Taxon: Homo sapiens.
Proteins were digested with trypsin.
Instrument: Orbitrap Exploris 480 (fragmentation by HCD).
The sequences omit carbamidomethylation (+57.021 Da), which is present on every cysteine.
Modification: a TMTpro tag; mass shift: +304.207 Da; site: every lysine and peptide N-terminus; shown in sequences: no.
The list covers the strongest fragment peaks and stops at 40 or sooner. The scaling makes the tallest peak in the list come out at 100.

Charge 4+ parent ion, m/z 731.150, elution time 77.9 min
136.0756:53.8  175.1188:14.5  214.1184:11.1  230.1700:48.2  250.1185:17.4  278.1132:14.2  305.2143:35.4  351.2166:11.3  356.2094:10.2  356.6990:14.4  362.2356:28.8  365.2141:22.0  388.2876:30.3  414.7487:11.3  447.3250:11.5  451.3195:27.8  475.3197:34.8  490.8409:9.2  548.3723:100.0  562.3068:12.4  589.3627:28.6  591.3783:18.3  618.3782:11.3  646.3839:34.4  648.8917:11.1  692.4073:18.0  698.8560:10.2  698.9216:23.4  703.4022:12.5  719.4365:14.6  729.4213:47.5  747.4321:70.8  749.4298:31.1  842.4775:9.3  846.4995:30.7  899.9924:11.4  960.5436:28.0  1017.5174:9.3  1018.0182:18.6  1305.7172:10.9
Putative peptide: GINGTVNYDSVNSDNSKPK - 99%
Molecular formula: C107[13C]21H208N28[15N]6O42; Theoretical neutral mass: 2920.5712 Da; Share of listed intensity explained: 72%; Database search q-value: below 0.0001; From protein: Leiomodin-2 (LMOD2, Q6P5Q4); Location: 146-164; Taxon: Homo sapiens
Matched peaks:
136.0756:53.8(imm(Y))  175.1188:14.5(?)  214.1184:11.1(int VN)  230.1700:48.2(?)  250.1185:17.4(int NY-CO)  278.1132:14.2(int NY)  305.2143:35.4(tag ion)  351.2166:11.3(?)  356.2094:10.2(?)  356.6990:14.4(?)  362.2356:28.8(b1)  365.2141:22.0(?)  388.2876:30.3(?)  414.7487:11.3(?)  447.3250:11.5(a2)  451.3195:27.8(y1)  475.3197:34.8(b2)  490.8409:9.2(y3(2+))  548.3723:100.0(y2)  562.3068:12.4(?)  589.3627:28.6(b3)  591.3783:18.3(y5(2+))  618.3782:11.3(?)  646.3839:34.4(b4)  648.8917:11.1(y6(2+))  692.4073:18.0(y7(2+))  698.8560:10.2(?)  698.9216:23.4(?)  703.4022:12.5(?)  719.4365:14.6(a5)  729.4213:47.5(b5-H2O)  747.4321:70.8(b5)  749.4298:31.1(y8(2+))  842.4775:9.3(y10(2+))  846.4995:30.7(b6)  899.9924:11.4(y11(2+))  960.5436:28.0(b7)  1017.5174:9.3(?)  1018.0182:18.6(?)  1305.7172:10.9(?)